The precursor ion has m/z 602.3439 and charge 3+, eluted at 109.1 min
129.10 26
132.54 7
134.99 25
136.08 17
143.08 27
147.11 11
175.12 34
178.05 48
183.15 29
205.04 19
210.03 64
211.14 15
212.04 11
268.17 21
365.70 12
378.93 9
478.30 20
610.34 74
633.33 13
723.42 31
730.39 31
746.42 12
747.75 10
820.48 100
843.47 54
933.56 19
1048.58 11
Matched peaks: y7 at 820.48, y5 at 610.34, y1 at 175.12, y6 at 723.42, b2 at 143.08, int(PGL) at 268.17, int(PPGLL) at 478.30, y8 at 933.56, int(PGLLHD) at 633.33, y9 at 1048.58
Ranked matches:
#1 AAPPGLLHDLPLGLQHR (90%)
Monoisotopic mass: 1804.0108 Da | Precursor mass error: -0.5 ppm | Matched intensity: 47% | Protein: CCHC-type domain-containing protein (LtaPh_3328900, A0A640KSM6) | Location: 514-530 | Protein's organism: Leishmania tarentolae | Observed mass: 1804.010 Da

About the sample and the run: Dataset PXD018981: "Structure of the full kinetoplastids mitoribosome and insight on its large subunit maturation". The study covers Leishmania tarentolae and Trypanosoma cruzi cruzi. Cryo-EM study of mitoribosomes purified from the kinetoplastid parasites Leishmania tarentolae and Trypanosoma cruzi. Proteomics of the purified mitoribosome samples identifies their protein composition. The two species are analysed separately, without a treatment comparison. The protease used was trypsin. The experiment used Q Exactive as its mass spectrometer.